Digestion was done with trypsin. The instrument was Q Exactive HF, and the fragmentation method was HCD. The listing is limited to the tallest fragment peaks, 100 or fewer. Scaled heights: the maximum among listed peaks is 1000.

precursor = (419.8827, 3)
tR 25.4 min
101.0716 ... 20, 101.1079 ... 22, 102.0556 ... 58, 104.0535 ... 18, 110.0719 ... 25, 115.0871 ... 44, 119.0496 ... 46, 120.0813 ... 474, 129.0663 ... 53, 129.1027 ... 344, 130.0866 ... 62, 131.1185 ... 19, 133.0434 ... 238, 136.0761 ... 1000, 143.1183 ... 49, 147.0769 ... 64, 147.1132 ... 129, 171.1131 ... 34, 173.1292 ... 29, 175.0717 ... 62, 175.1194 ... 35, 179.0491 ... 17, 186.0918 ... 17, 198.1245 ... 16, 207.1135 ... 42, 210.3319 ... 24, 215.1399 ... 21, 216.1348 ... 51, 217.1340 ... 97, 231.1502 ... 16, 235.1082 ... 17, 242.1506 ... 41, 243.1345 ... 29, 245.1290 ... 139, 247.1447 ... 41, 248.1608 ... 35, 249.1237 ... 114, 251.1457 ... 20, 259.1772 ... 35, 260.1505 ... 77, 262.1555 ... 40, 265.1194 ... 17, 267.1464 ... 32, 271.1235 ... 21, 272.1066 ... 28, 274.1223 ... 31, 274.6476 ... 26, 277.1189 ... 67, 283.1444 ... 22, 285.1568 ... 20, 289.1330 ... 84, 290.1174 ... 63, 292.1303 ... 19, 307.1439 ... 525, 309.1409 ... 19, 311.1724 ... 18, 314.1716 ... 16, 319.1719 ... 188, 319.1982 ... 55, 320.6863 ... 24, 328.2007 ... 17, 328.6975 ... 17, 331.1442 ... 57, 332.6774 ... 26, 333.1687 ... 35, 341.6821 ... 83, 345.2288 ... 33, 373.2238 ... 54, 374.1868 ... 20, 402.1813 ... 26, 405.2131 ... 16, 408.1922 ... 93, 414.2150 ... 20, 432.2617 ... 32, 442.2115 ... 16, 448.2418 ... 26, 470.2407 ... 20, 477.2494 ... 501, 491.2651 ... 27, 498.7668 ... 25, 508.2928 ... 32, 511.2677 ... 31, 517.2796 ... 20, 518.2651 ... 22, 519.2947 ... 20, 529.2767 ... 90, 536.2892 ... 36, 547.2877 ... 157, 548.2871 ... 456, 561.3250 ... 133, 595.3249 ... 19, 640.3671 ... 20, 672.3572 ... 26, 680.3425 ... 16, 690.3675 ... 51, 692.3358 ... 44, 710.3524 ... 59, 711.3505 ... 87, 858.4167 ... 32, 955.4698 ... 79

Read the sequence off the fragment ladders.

A precursor at m/z 419.8827 with charge 3+ means a neutral mass of 1256.626 Da.

Start at 19.018 (water plus a proton) and follow the y series from the C-terminus:
y1 147.1132: +128.0954 = K
y2 307.1439: +160.0307 = C(+57.02)
y4 477.2494: +170.1055 = a gap that may be A + V, or G + L/I (this step gives no order)
y5 548.2871: +71.0377 = A
y6 711.3505: +163.0634 = Y
y7 858.4167: +147.0662 = F
y8 955.4698: +97.0531 = P
Taking the last y ion from MH+ leaves 302.16 = residues left unassigned

b series, reading in from the N-terminus, initial value a proton (1.007):
b2 175.0717: +174.0644 = possibly S + S
b 547.2877: +372.2160 = residues left unassigned
b 710.3524: +163.0647 = Y

Joining the ladders at b 175.0717 and y 955.4698: 128.10 = K

Together the steps give [174.0644 Da]KPFYA[170.1055 Da]C(cam)K, with each open stretch written as its mass.

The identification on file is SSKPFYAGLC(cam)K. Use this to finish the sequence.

SS weighs 174.064, for the gap of 174.0644.
GL weighs 170.106, for the gap of 170.1055.
Calculated mass 1256.622 Da; observed 1256.626 Da.

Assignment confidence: secure, 99%
Identified fragments: 147.1132 y_1, 307.1439 y_2, 477.2494 y_4, 548.2871 y_5, 274.6476 y_5 2+, 711.3505 y_6, 858.4167 y_7, 955.4698 y_8, 175.0717 b_2, 547.2877 b_5, 710.3524 b_6, 129.1027 y_1-H2O, 130.0866 y_1-NH3, 289.1330 y_2-H2O, 290.1174 y_2-NH3, 285.1568 b_3-H2O, 529.2767 b_5-H2O, 692.3358 b_6-H2O, 147.0769 a_2, 519.2947 a_5, 101.0716 int AG-CO, 129.0663 int AG, 143.1183 int GL-CO, 171.1131 int GL, 198.1245 int SK-H2O, 207.1135 int YA-CO, 216.1348 int SK, 217.1340 int PF-CO, 235.1082 int YA, 242.1506 int AGL, 245.1290 int PF, 274.1223 int LC(cam), 292.1303 int YAG, 331.1442 int GLC(cam), 373.2238 int KPF, 402.1813 int AGLC(cam), 405.2131 int YAGL, 408.1922 int PFY, 536.2892 int KPFY, 101.1079 immonium K, 120.0813 immonium F, 133.0434 immonium C(cam), 136.0761 immonium Y